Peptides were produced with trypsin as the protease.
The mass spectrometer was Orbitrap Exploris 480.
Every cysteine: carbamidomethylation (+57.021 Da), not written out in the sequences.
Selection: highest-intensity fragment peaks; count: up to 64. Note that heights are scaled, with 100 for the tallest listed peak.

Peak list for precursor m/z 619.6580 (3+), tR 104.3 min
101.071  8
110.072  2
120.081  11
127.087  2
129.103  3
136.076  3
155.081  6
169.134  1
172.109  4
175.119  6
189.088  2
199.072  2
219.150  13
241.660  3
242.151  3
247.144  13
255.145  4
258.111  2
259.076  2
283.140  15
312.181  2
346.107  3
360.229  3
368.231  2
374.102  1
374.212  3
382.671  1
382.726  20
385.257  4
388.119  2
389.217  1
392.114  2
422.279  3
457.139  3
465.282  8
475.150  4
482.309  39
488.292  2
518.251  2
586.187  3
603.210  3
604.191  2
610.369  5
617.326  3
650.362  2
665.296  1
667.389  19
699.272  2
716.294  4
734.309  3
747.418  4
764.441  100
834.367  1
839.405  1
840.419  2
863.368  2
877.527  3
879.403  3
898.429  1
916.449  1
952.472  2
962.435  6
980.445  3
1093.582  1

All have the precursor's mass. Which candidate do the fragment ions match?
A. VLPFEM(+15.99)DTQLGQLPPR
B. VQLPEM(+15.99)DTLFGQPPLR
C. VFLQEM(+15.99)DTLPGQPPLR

It is C, VFLQEM(+15.99)DTLPGQPPLR. b and y ions matched to peaks: 5 for A, 6 for B and 15 for C.

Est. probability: 99%
Peak assignments:
* 101.071 = imm Q
* 120.081 = imm F
* 127.087 = int. PG-28
* 155.081 = int. PG
* 175.119 = y1
* 219.150 = a2
* 241.660 = y4^2+
* 242.151 = int. LQ
* 247.144 = b2
* 258.111 = int. QE
* 283.140 = int. PGQ
* 360.229 = b3
* 368.231 = y3-17
* 374.102 = int. EM(+15.99)D-18
* 374.212 = y7-17^2+
* 382.726 = y7^2+
* 385.257 = y3
* 389.217 = int. FLQ
* 392.114 = int. EM(+15.99)D
* 465.282 = y4-17
* 482.309 = y4
* 488.292 = b4
* 610.369 = y5
* 617.326 = b5
* 650.362 = y6-17
* 667.389 = y6
* 747.418 = y7-17
* 764.441 = y7
* 877.527 = y8
* 879.403 = b7
* 916.449 = b8-64
* 962.435 = b8-18
* 980.445 = b8